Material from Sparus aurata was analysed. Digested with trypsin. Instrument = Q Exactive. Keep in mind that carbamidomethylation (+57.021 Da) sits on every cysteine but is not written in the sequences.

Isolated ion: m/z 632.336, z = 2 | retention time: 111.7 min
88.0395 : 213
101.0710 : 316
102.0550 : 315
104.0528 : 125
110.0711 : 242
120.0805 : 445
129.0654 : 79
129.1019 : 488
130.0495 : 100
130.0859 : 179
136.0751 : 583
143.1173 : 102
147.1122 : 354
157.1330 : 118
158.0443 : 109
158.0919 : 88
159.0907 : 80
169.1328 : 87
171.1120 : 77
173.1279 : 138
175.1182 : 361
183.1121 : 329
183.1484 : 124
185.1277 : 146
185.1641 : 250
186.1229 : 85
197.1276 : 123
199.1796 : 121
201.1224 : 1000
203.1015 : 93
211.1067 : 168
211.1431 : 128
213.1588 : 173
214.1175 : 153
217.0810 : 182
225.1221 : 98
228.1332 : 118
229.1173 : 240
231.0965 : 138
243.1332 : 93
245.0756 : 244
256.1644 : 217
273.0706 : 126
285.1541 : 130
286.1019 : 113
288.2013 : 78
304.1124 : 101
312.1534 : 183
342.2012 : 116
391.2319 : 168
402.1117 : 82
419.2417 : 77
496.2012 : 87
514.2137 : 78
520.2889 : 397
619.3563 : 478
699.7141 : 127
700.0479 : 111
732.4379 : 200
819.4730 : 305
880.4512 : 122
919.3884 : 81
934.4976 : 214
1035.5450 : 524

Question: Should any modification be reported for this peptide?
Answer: Nope.

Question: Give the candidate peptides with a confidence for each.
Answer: {"EVTDSLVTMLR": "99%"}

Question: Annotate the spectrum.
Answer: 88.0395 is D immonium; 102.0550 is a1; 104.0528 is M immonium; 158.0919 is y1-NH3; 175.1182 is y1; 201.1224 is a2; 211.1067 is b2-H2O; 229.1173 is b2; 286.1019 is int(TDS-H2O); 288.2013 is y2; 304.1124 is int(TDS); 312.1534 is b3-H2O; 419.2417 is y3; 514.2137 is b5-H2O; 520.2889 is y4; 619.3563 is y5; 732.4379 is y6; 819.4730 is y7; 934.4976 is y8; 1035.5450 is y9

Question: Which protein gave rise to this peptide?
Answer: MORC family CW-type zinc finger 2 (MORC2, A0A671YGZ6), residues 921 to 931.

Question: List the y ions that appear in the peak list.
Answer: y1, y2, y3, y4, y5, y6, y7, y8 and y9.

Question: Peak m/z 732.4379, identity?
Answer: It is y6 at m/z 732.4379: the last 6 residues (LVTMLR), charge 1+.